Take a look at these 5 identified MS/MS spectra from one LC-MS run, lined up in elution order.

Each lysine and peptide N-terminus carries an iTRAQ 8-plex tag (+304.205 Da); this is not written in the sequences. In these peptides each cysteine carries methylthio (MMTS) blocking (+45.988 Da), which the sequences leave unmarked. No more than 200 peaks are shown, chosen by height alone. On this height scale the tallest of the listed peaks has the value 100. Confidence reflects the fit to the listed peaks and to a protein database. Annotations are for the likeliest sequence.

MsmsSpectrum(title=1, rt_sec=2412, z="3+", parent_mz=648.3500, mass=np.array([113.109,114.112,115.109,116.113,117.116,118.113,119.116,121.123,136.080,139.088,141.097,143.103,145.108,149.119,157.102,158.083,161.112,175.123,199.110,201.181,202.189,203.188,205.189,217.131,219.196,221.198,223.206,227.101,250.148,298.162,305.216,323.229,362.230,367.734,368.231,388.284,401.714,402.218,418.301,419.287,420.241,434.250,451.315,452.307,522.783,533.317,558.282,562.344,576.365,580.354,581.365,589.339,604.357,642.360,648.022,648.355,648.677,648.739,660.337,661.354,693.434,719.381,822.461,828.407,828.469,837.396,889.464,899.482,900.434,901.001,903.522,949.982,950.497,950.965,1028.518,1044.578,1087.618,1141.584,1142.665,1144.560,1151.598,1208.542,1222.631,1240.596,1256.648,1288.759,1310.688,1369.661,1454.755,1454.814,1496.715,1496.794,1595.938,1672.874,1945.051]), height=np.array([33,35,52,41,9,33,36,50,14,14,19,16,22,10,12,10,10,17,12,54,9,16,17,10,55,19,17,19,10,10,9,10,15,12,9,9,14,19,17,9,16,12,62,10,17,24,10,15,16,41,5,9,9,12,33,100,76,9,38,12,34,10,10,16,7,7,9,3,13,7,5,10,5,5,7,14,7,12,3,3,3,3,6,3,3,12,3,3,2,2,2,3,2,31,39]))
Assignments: y6 at 660.337; y9 at 899.482; y10 at 1028.518; y11 at 1141.584; y12 at 1256.648; b1 at 434.250; b4^2+ at 401.714; b6 at 1044.578; b6^2+ at 522.783; b9^2+ at 642.360; b11^2+ at 719.381; y3-NH3 at 402.218; reporter ion at 113.109; reporter ion at 114.112; reporter ion at 115.109; reporter ion at 116.113; reporter ion at 117.116; reporter ion at 118.113; reporter ion at 119.116
Suggested sequence: ERPDLEAPAPGSPFR - 0.90
Theoretical neutral mass: 1942.0215 Da
Backbone bonds with an ion: 7 of 14

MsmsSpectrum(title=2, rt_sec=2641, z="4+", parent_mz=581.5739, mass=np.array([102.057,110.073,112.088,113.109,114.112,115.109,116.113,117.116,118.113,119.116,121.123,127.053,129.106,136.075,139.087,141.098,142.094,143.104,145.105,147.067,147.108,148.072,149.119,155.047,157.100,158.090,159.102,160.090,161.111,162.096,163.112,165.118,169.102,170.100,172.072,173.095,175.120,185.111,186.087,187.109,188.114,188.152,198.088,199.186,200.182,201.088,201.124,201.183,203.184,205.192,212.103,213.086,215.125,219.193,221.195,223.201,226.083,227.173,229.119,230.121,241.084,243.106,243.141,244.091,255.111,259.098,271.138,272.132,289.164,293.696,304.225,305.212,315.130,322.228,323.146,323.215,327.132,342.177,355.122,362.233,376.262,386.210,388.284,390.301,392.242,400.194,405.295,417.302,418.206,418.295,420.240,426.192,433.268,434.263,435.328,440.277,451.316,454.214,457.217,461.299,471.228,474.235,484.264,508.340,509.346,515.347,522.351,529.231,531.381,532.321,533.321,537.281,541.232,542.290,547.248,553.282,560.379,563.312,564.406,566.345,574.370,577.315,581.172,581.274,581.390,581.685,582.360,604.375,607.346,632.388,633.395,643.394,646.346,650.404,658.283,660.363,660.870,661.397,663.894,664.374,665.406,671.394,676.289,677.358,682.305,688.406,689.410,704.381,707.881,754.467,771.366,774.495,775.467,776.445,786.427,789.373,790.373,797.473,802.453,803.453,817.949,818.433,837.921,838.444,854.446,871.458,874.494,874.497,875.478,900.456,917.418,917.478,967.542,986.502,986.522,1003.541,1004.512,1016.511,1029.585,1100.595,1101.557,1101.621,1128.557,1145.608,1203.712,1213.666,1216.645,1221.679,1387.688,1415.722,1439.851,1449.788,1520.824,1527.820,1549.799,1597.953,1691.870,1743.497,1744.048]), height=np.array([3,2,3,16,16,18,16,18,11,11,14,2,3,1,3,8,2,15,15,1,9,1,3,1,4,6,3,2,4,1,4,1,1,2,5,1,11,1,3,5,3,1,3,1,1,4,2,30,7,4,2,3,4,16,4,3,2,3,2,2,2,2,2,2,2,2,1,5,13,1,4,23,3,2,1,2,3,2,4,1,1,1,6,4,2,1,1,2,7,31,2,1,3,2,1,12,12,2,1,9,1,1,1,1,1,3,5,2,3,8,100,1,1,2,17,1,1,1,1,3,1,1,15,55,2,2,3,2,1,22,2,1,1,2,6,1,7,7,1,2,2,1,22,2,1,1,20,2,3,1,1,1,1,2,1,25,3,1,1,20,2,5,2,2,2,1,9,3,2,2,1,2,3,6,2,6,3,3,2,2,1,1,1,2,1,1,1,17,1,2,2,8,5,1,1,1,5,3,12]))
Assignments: y1 at 175.120; y2 at 289.164; y3 at 418.206; y4 at 547.248; y5 at 676.289; y6 at 789.373; y7 at 1221.679; y8^2+ at 660.870; y9 at 1449.788; y10 at 1520.824; y11^2+ at 817.949; y12 at 1691.870; b1 at 418.295; b2 at 533.321; b3 at 632.388; b4 at 689.410; b5 at 803.453; b6 at 874.494; b7 at 1003.541; y1-NH3 at 158.090; y2-NH3 at 272.132; y3-H2O at 400.194; y4-H2O at 529.231; y5-H2O at 658.283; y6-H2O at 771.366; y12-NH3^2+ at 837.921; b4-H2O at 671.394; b5-NH3 at 786.427; b7-NH3 at 986.502; a1 at 390.301; a5 at 775.467; p-NH3^4+ at 577.315; internal-GN at 172.072; internal-NA at 186.087; internal-AE at 201.088; internal-EV-CO at 201.124; internal-EN-H2O at 226.083; internal-EV at 229.119; internal-EN at 244.091; internal-VGN at 271.138; internal-NAE at 315.130; internal-VGNA at 342.177; immonium R-NH3 at 112.088; cleaved tag at 305.212; reporter ion at 113.109; reporter ion at 114.112; reporter ion at 115.109; reporter ion at 116.113; reporter ion at 117.116; reporter ion at 118.113; reporter ion at 119.116; b3 M+1 at 633.395; y6 M+1 at 790.373
Suggested sequence: LDVGNAEVKLEEENR - 0.99
Theoretical neutral mass: 2322.2641 Da
Backbone bonds with an ion: 14 of 14

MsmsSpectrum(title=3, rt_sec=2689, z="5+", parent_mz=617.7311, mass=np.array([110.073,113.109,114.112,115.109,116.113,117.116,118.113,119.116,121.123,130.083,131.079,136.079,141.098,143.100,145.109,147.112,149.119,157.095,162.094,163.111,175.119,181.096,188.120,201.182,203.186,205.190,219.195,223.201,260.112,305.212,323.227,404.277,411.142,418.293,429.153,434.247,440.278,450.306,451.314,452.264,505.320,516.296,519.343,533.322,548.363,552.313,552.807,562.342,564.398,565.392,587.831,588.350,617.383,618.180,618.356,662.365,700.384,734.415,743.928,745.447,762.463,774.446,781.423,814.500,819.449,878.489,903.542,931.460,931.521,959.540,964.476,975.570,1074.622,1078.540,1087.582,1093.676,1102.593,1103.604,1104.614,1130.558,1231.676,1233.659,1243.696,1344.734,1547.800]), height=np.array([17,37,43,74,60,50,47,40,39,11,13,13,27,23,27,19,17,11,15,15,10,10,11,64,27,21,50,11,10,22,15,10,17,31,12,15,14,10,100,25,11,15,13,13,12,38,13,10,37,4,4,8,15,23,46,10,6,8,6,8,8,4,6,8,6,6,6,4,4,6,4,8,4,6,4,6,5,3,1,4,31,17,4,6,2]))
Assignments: y1 at 451.314; y2 at 564.398; b5 at 745.447; b7 at 903.542; b7^2+ at 452.264; b9^2+ at 552.313; b10^2+ at 587.831; b11 at 1231.676; b12 at 1344.734; cleaved tag at 305.212; reporter ion at 113.109; reporter ion at 114.112; reporter ion at 115.109; reporter ion at 116.113; reporter ion at 117.116; reporter ion at 118.113; reporter ion at 119.116
Suggested sequence: RAAAASAAEAGIATTGTEDSDDALLK - 0.90
Theoretical neutral mass: 3083.6196 Da
Backbone bonds with an ion: 8 of 25

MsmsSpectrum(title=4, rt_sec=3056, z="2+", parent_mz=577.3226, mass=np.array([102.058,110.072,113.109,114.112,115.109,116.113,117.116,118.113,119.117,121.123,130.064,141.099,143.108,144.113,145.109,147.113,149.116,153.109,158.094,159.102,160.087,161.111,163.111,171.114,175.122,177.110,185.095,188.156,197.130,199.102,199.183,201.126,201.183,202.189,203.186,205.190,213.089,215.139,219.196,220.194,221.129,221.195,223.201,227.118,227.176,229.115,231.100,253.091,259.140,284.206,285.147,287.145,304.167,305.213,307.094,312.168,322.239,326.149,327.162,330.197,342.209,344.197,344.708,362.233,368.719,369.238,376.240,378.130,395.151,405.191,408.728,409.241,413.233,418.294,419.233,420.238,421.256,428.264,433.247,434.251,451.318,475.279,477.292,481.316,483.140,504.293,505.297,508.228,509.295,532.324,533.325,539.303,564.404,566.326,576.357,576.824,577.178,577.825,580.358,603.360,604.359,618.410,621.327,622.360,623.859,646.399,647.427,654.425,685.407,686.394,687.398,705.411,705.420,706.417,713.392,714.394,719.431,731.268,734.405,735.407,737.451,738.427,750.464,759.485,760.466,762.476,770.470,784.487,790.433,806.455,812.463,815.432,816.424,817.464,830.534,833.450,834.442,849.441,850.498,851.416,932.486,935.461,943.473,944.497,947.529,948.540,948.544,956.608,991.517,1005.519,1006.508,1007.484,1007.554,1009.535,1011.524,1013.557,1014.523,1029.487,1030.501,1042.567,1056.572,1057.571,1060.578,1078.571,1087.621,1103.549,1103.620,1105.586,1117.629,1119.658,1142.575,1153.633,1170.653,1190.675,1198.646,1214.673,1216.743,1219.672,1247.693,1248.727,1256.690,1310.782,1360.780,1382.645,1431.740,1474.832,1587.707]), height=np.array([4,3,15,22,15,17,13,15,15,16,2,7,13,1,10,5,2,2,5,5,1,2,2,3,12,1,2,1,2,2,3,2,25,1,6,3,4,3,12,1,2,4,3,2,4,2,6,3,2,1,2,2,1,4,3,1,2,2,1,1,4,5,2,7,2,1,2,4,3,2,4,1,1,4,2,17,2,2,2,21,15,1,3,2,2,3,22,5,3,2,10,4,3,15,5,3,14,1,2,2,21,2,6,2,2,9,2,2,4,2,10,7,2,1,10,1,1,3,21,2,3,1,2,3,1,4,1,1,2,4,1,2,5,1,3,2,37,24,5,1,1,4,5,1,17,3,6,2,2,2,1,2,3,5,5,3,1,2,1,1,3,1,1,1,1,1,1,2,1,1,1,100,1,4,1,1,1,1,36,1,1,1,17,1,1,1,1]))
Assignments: y1 at 175.122; y3 at 395.151; y4 at 508.228; y5 at 621.327; y6 at 734.405; b1 at 420.238; b2 at 533.325; b3 at 646.399; b4 at 759.485; b5 at 830.534; y1-NH3 at 158.094; y2-NH3 at 307.094; y3-NH3 at 378.130; a3 at 618.410; p at 1153.633; cleaved tag at 305.213; reporter ion at 113.109; reporter ion at 114.112; reporter ion at 115.109; reporter ion at 116.113; reporter ion at 117.116; reporter ion at 118.113; reporter ion at 119.117; y6 M+1 at 735.407
Suggested sequence: DILIACR - 0.90
Theoretical neutral mass: 1152.6302 Da
Backbone bonds with an ion: 6 of 6

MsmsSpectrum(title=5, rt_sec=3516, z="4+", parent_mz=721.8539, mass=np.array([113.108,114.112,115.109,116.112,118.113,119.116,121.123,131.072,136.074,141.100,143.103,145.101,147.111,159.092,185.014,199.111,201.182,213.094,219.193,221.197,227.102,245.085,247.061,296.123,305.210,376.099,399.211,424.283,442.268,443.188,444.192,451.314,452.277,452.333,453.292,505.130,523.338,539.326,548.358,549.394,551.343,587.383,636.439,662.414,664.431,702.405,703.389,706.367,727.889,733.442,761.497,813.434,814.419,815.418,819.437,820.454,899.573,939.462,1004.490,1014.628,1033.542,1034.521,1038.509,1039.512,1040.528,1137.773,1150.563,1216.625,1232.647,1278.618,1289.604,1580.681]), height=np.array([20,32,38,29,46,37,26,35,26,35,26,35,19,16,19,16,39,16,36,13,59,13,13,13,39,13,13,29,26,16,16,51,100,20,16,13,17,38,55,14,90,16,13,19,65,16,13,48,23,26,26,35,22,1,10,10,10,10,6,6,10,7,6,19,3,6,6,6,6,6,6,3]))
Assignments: y1 at 451.314; y2 at 548.358; y3 at 662.414; y4 at 761.497; b1 at 452.277; b2 at 551.343; b3 at 664.431; b4 at 813.434; b6 at 1039.512; a1 at 424.283; a3 at 636.439; internal-CPE at 376.099; cleaved tag at 305.210; reporter ion at 113.108; reporter ion at 114.112; reporter ion at 115.109; reporter ion at 116.112; reporter ion at 118.113; reporter ion at 119.116; reporter ion at 121.123
Suggested sequence: FVLCPECENPETDLHVNPK - 0.90
Theoretical neutral mass: 2883.3889 Da
Backbone bonds with an ion: 9 of 18

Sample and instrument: Organism of origin: Homo sapiens. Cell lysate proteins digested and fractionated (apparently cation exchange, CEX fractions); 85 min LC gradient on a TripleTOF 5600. The sample: strain: Calu-3; material: cells. Protein digestion was performed with trypsin. Measured on TripleTOF 5600.